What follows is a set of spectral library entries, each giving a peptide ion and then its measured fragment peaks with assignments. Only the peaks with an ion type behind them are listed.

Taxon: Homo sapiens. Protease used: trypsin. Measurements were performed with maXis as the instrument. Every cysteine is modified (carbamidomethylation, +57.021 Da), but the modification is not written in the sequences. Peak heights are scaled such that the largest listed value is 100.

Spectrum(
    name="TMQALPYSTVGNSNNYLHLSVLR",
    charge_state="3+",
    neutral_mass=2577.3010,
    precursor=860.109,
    ms2=[(361.15, 5, "b3"), (432.19, 12, "b4"), (517.28, 4, "a5"), (527.27, 7, "b5-H2O"), (545.28, 11, "b5"), (548.28, 1, "internal PYSTV"), (587.39, 3, "y5"), (724.45, 2, "y6"), (793.42, 1, "y14(2+)"), (837.53, 2, "y7"), (1008.52, 1, "y18-H2O(2+)"), (1017.52, 1, "y18(2+)"), (1074.06, 2, "y19(2+)"), (1109.58, 1, "y20(2+)"), (1486.78, 7, "y13"), (1773.93, 6, "y16"), (1936.97, 3, "y17"), (2017.01, 6, "y18-NH3"), (2034.04, 100, "y18"), (2147.12, 15, "y19"), (2218.16, 13, "y20"), (2329.20, 5, "y21-NH3"), (2346.22, 9, "y21")]
)
Chance of being right: 99%

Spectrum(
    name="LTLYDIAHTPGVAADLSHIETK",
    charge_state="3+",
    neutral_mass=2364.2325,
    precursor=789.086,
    ms2=[(310.21, 25, "b3-H2O"), (473.27, 12, "b4-H2O"), (606.31, 43, "b5"), (783.41, 19, "precursor-NH3(3+)"), (827.46, 25, "y7"), (924.47, 13, "y8-H2O"), (1013.52, 29, "y9"), (1019.51, 30, "y19(2+)"), (1067.06, 13, "y20-H2O(2+)"), (1084.56, 50, "y10"), (1110.08, 12, "b21(2+)"), (1126.58, 12, "y21(2+)"), (1127.09, 21, "y21(2+)+i"), (1337.71, 57, "y13"), (1575.80, 32, "y15"), (1874.96, 73, "y18"), (2038.02, 100, "y19"), (2151.10, 47, "y20"), (2235.16, 21, "y21-NH3")]
)
Chance of being right: 99%